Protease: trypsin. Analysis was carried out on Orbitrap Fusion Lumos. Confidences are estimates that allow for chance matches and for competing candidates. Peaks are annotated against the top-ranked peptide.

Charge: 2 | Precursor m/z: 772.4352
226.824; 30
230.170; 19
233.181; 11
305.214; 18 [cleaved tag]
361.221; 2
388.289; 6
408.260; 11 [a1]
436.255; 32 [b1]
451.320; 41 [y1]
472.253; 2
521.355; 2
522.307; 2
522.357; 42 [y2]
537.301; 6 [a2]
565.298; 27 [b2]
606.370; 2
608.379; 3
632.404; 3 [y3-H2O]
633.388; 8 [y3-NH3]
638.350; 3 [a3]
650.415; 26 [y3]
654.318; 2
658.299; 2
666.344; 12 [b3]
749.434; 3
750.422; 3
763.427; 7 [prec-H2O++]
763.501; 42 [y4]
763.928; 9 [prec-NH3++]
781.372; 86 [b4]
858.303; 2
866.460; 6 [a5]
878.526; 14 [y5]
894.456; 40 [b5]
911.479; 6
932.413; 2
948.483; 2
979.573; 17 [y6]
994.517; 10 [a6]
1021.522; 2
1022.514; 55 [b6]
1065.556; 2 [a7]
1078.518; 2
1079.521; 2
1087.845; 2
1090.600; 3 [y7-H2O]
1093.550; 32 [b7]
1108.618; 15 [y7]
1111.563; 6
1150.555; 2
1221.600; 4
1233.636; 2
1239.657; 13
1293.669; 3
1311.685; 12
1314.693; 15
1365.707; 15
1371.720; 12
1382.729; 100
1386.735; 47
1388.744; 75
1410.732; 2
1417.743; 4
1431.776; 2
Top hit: [TMTpro]-METDLQAK[TMTpro] - 99%
Modified residues: a TMTpro tag on the N-terminus and a TMTpro tag on K8; Chemical formula: C54[13C]14H116N12[15N]4O21S; Matched intensity: 57%; Bonds covered: 7 of 7; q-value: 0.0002